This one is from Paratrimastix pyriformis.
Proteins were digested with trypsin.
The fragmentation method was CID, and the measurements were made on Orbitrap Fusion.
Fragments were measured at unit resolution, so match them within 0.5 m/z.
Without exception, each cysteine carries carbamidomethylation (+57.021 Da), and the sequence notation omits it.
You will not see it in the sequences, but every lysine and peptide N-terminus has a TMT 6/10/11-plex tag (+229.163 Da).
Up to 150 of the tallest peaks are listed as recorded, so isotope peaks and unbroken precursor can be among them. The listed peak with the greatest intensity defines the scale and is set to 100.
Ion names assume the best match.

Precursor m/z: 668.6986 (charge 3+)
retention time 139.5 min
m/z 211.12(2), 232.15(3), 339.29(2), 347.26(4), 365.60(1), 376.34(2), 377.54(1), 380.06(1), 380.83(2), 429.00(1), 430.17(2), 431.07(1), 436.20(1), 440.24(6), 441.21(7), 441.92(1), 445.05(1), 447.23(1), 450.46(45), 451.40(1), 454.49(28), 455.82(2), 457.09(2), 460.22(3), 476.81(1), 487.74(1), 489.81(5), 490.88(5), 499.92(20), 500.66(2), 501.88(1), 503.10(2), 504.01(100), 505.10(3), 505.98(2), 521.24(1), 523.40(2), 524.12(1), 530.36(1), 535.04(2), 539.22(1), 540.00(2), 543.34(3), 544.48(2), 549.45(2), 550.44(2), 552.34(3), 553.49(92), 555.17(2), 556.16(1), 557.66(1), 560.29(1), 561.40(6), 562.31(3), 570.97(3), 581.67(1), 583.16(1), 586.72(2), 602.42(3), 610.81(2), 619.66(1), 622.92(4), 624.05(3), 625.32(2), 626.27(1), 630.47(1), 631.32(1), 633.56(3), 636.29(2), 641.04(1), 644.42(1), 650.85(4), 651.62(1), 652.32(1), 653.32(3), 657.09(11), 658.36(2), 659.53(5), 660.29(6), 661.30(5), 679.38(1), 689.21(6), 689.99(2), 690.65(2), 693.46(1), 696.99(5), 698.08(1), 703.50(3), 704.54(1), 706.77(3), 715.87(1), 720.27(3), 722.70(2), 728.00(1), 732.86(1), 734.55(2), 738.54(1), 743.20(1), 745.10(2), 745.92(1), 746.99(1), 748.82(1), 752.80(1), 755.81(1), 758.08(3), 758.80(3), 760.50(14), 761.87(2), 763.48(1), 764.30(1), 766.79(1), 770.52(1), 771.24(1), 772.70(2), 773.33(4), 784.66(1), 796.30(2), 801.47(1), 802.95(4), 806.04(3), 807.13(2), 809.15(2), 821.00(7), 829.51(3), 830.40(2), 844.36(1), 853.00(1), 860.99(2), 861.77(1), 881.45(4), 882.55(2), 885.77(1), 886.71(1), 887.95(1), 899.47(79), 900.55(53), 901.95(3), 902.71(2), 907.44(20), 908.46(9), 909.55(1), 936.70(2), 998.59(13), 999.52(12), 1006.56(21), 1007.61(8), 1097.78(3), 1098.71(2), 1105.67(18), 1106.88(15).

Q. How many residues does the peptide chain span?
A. Number of residues: 16.

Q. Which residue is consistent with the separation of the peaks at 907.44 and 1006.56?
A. The gap amounts to 99.12; the matching residue is valine (V) at residue mass 99.07.

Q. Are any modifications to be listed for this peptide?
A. No modifications to list.

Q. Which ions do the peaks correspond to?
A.
232.15 → y2 +GR
347.26 → y3 +D
460.22 → y4 +L
561.40 → y5 +T
899.47 → y8 +PIQ
450.46 → y8 2+
998.59 → y9 +V
499.92 → y9 2+
1097.78 → y10 +V
622.92 → y11 2+ +F
703.50 → b4
760.50 → b5 +G
907.44 → b6 +F
454.49 → b6 2+
1006.56 → b7 +V
504.01 → b7 2+
1105.67 → b8 +V
553.49 → b8 2+
562.31 → y5 isotope
704.54 → b4 isotope
900.55 → y8 isotope
908.46 → b6 isotope
1007.61 → b7 isotope
1098.71 → y10 isotope

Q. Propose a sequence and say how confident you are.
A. {"EALCGFVVPIQTLDGR": 0.99}